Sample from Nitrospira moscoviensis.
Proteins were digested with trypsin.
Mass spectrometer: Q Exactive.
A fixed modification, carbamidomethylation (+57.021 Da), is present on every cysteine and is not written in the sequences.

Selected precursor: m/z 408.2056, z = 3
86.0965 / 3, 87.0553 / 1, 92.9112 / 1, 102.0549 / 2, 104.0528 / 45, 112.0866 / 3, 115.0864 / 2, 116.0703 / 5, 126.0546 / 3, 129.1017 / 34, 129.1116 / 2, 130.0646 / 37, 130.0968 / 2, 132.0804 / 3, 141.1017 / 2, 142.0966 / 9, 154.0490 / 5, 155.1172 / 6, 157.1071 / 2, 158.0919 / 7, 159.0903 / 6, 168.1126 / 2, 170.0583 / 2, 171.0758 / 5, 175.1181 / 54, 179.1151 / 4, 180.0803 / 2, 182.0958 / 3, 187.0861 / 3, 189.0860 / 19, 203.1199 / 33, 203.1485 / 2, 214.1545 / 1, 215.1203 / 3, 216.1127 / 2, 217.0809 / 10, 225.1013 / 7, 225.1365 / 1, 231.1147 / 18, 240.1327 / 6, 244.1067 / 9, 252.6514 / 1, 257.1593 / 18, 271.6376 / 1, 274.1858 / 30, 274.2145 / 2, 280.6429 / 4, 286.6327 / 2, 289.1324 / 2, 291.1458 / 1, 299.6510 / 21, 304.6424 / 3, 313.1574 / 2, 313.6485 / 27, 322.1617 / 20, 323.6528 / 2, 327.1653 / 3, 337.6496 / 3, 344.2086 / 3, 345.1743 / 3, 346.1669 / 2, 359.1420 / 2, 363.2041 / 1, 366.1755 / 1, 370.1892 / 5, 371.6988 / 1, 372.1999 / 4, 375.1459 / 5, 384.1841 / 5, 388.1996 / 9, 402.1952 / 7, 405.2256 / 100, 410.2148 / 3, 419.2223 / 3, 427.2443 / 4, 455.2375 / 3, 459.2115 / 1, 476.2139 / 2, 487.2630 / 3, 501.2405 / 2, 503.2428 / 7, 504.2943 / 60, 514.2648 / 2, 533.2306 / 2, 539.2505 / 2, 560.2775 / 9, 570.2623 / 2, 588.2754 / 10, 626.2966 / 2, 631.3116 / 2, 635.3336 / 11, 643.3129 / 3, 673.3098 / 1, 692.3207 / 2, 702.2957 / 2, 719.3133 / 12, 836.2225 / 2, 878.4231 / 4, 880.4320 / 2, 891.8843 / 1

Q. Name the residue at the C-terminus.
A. Arginine, written R.

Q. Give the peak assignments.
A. y1 175.1181, y2 274.1858, y3 405.2256, y4 504.2943, y4++ 252.6514, y5 635.3336, b2 217.0809, b3 345.1743, b4 402.1952, b5 588.2754, b6 719.3133, y1-H2O 157.1071, y1-NH3 158.0919, y2-NH3 257.1593, y3-NH3 388.1996, y4-NH3 487.2630, b3-H2O 327.1653, b4-H2O 384.1841, b5-H2O 570.2623, a2 189.0860, a5 560.2775, int MV-CO 203.1199, int GW-CO 216.1127, int MV 231.1147, int GW 244.1067, int KGW 372.1999, int GWM 375.1459, int EKGW 501.2405, int KGWM 503.2428, immonium E 102.0549, immonium M 104.0528, immonium R-NH3 112.0866, immonium R 129.1116, immonium W 159.0903

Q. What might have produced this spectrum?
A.
#1 SEKGWMVMVR, firm, 99%

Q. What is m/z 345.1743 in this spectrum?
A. The signal at m/z 345.1743 corresponds to b3, namely the first 3 residues (SEK), charge 1+.

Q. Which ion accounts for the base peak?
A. The ion y3 accounts for m/z 405.2256: the last 3 residues (MVR), charge 1+.

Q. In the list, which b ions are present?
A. b2, b3, b4, b5 and b6.